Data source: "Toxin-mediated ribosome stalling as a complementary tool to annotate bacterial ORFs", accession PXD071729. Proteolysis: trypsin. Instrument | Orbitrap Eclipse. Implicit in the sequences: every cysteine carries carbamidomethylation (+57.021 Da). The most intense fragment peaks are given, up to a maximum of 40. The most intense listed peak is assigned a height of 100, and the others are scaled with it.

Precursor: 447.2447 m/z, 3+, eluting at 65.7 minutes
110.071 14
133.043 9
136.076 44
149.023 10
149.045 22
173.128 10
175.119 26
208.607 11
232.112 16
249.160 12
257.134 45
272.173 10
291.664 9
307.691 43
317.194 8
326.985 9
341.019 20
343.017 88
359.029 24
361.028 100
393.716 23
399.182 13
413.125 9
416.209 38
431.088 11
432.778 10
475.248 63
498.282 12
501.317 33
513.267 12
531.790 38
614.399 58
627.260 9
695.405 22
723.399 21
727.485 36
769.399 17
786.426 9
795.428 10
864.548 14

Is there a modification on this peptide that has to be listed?
Modifications to report: none.

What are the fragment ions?
y6 (614.399); y7 (727.485); y5 (501.317); y1 (175.119); y8 (864.548); immonium H (110.071); a2 (173.128); y8++ (432.778); immonium C(cam) (133.043); internal-DCH (413.125); y3 (317.194)

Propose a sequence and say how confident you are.
VTDCHLIALAAR
Posterior probability: 99%

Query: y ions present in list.
y1, y3, y5, y6, y7 and y8.

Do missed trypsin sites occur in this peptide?
Missed sites: 0.

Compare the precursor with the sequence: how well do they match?
The deviation from the calculated m/z of 447.2432 is +3.3 ppm.